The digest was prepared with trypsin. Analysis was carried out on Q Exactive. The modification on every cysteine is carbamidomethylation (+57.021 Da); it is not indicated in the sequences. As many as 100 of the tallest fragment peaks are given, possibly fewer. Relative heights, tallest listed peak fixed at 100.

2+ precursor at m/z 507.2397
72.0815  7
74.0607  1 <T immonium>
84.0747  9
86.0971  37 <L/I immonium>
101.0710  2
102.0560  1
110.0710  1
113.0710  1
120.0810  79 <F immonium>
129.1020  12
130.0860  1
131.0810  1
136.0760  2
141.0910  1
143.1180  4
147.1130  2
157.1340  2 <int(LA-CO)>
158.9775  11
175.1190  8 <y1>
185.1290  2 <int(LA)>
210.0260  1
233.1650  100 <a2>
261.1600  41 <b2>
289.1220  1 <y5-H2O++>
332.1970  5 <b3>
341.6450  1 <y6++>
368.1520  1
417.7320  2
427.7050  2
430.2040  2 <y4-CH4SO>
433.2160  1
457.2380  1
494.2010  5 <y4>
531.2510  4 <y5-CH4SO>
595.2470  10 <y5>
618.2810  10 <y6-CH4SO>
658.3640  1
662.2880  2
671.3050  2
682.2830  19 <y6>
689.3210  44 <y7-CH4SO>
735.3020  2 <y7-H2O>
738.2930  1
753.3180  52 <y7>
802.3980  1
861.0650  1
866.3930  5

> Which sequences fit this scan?
FLASTGM[+15.9949]DR (confidence 99%)

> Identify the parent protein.
Pre-mRNA-processing factor 19 (LOC108697536, A0A1L8FFG3), residues 489 to 497 (other genes whose proteins hold it: 1).